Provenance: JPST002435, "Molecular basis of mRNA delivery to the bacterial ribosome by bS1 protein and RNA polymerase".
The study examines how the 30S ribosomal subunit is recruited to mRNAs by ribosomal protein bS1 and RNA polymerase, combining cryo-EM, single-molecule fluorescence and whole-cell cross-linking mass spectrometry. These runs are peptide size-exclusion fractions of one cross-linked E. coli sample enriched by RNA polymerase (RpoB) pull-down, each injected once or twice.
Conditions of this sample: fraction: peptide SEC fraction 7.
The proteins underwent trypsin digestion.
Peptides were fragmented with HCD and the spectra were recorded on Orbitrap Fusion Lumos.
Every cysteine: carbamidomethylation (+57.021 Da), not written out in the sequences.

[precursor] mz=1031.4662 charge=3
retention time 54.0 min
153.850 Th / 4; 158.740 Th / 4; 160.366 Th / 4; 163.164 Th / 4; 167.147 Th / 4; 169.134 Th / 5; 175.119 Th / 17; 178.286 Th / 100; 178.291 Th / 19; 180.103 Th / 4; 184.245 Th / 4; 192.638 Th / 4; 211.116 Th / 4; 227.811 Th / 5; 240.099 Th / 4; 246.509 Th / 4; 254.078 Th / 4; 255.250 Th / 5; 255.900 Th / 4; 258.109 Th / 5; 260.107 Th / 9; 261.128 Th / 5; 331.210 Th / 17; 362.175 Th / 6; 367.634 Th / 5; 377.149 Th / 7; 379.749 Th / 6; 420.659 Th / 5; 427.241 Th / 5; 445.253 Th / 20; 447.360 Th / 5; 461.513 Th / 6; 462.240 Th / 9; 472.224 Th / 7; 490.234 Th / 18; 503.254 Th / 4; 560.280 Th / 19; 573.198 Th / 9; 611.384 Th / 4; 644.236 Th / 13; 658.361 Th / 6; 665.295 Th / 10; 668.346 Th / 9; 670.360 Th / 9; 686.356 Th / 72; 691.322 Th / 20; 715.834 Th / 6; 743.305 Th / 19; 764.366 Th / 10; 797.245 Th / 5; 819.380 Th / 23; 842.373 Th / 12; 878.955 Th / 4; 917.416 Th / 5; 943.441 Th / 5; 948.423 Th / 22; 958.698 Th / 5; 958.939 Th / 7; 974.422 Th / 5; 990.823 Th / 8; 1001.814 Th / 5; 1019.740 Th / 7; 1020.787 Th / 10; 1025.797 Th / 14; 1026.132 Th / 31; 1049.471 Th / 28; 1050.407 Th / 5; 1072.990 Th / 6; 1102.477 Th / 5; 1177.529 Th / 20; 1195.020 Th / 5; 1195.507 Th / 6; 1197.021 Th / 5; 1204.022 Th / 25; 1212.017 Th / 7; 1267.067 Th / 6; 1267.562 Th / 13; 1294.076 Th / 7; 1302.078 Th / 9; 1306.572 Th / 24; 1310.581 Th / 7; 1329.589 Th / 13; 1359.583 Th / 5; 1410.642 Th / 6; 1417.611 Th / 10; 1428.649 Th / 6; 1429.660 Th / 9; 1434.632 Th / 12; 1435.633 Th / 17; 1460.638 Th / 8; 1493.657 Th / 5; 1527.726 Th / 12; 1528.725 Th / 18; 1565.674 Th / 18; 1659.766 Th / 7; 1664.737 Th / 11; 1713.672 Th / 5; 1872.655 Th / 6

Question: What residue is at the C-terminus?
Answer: Arginine (R)

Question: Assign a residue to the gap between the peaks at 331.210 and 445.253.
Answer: Subtraction gives 114.043, which matches the residue mass of asparagine (N) (114.043).

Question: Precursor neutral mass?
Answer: 3091.377 Da, calculated as (m/z − 1.00728) × 3.

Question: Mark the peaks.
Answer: 175.119 [y1], 331.210 [y3], 445.253 [y4], 560.280 [y5], 691.322 [y6], 819.380 [y7], 948.423 [y8], 1049.471 [y9], 1177.529 [y10], 1306.572 [y11], 1434.632 [y12], 1565.674 [y13], 1664.737 [y14], 1204.022 [y21(2+)], 1302.078 [y23(2+)], 261.128 [b2], 362.175 [b3], 490.234 [b5], 686.356 [b7], 1329.589 [b13], 1428.649 [b14], 1527.726 [b15], 427.241 [y4-H2O], 1417.611 [y12-NH3], 1195.020 [y21-H2O(2+)], 1195.507 [y21-NH3(2+)], 472.224 [b5-H2O], 668.346 [b7-H2O], 1410.642 [b14-H2O], 462.240 [a5], 658.361 [a7], 1025.797 [p-NH3(3+)], 240.099 [int QE-H2O], 258.109 [int QE], 260.107 [int MQ], 377.149 [int M(ox)TGA], 573.198 [int PEGCE], 644.236 [int PEGCEA], 1026.132 [p-NH3(3+) 13C], 1429.660 [b14 13C], 1435.633 [y12 13C], 1528.725 [b15 13C]

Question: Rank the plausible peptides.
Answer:
* IM(ox)TGAPVPEGCEAVVMQEQTEQMDNGVR (high, 99%)

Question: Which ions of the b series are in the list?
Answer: b2, b3, b5, b7, b13, b14 and b15.

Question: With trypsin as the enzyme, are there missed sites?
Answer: None were missed.

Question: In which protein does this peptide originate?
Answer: Molybdopterin molybdenumtransferase (moeA, P12281), residues 98 to 125.